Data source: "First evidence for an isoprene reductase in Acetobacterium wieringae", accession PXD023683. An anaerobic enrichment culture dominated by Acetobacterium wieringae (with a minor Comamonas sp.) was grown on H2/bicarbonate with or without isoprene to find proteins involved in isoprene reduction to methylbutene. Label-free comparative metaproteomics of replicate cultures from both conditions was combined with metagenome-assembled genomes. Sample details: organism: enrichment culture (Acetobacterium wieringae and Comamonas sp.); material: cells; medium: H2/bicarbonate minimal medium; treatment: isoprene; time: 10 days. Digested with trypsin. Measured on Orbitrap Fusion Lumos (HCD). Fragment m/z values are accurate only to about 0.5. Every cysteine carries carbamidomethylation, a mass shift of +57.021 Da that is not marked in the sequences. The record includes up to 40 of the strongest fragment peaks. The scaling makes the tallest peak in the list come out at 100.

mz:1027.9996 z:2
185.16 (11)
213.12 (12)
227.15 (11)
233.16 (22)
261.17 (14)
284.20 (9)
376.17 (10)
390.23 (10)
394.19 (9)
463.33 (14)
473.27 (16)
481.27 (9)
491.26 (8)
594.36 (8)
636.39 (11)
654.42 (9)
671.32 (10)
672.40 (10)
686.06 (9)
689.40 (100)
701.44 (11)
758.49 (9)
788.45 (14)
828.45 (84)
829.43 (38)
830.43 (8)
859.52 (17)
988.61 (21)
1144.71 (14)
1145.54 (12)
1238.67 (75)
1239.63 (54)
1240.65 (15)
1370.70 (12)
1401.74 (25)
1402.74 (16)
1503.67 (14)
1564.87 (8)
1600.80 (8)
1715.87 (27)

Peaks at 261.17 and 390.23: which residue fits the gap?
The gap comes to 129.06. The residue that fits is glutamate (E), residue mass 129.04.

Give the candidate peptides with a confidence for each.
FIETYYPEAIPHLSSCK 0.99

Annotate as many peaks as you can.
394.19,y3
481.27,y4
594.36,y5
828.45,y7
1238.67,y11
1401.74,y12
701.44,y12++
1564.87,y13
261.17,b2
390.23,b3
491.26,b4
654.42,b5
376.17,y3-H2O
473.27,b4-H2O
636.39,b5-H2O
233.16,a2
463.33,a4 or y4-H2O
829.43,y7 isotope
1239.63,y11 isotope
1402.74,y12 isotope

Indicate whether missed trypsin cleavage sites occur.
Missed cleavages: none.

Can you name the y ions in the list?
y3, y4, y5, y7, y11, y12 and y13.

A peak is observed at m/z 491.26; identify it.
m/z 491.26, ion b4, the first 4 residues (FIET), charge 1+.